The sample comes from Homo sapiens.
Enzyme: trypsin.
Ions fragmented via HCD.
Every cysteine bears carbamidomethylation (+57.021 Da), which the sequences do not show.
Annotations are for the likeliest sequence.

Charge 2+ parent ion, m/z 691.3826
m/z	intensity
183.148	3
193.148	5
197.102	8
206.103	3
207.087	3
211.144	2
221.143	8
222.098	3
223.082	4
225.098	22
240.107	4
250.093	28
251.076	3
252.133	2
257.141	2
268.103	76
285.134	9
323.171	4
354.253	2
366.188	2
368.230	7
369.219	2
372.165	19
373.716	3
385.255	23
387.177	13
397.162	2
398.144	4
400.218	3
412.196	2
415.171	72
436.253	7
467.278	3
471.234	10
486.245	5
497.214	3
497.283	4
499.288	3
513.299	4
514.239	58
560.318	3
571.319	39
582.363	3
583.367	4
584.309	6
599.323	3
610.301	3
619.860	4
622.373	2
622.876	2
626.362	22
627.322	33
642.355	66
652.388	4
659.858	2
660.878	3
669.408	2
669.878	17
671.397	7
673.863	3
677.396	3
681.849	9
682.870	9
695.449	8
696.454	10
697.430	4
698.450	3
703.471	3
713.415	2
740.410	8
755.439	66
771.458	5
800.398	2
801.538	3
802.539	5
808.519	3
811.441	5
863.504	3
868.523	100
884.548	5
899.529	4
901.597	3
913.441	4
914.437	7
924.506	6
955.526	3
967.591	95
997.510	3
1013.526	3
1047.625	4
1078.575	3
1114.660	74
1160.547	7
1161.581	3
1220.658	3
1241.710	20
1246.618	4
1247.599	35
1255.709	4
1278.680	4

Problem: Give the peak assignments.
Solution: 385.255 (y3); 571.319 (y5); 642.355 (y6); 755.439 (y7); 868.523 (y8); 967.591 (y9); 1114.660 (y10); 626.362 (y11²⁺); 268.103 (b2); 415.171 (b3); 514.239 (b4); 627.322 (b5); 740.410 (b6); 811.441 (b7); 997.510 (b9); 368.230 (y3-NH3); 369.219 (y7-H2O²⁺); 250.093 (b2-H2O); 397.162 (b3-H2O); 240.107 (a2); 387.177 (a3); 486.245 (a4); 682.870 (p-NH3²⁺); 183.148 (PL-CO internal); 211.144 (PL internal); 257.141 (HF-CO internal); 285.134 (HF internal); 497.283 (HFVL internal)

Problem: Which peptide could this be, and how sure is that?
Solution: [Carbamyl]-SHFVLIAGEPLR
Estimated probability: 99%

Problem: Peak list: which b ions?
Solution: b2, b3, b4, b5, b6, b7 and b9.

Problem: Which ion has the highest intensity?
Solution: m/z: 868.523 | Ion: y8 | Description: the last 8 residues (LIAGEPLR), charge 1+